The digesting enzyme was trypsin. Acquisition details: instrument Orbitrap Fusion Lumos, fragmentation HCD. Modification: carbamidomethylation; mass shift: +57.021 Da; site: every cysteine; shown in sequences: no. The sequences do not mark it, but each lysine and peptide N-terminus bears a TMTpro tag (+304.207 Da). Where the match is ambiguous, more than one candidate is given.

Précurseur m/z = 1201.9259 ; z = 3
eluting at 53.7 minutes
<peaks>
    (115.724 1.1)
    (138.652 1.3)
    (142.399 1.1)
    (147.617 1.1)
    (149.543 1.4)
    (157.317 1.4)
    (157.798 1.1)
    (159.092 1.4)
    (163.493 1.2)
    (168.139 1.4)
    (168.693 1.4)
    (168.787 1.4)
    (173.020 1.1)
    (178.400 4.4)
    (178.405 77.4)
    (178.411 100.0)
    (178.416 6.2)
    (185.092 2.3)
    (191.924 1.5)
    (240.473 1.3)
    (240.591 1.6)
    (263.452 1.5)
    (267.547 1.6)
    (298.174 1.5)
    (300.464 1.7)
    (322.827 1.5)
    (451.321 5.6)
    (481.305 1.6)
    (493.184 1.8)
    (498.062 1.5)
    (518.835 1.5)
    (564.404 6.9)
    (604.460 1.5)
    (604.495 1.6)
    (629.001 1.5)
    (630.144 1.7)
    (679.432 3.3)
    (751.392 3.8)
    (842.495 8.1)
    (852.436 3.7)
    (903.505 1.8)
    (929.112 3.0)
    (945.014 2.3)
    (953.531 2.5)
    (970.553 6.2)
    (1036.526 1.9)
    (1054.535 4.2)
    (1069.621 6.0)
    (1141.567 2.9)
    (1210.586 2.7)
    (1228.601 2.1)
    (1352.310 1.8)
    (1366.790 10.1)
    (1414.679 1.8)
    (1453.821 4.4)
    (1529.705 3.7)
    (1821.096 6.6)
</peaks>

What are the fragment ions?
1366.790 (y9), 842.495 (y4), 564.404 (y2), 970.553 (y5), 1069.621 (y6), 451.321 (y1), 1453.821 (y10), 1054.535 (b8), 751.392 (b5), 1529.705 (b12), 852.436 (b6), 679.432 (y3), 1141.567 (b9), 1210.586 (b10-H2O), 953.531 (y5-NH3), 1228.601 (b10), 1036.526 (b8-H2O), 1414.679 (b11), 298.174 (internal PSL), 159.092 (immonium W)

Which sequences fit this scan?
SQSGSTTTSSWDM[Oxidation]GSTTQSPSLVQYDLK
Assignment confidence: almost certain

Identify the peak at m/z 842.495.
The peak at m/z 842.495 is y4: the last 4 residues (YDLK), charge 1+.

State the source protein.
Ubiquitin-associated protein 2-like (UBAP2L, Q14157), residues 380 to 407.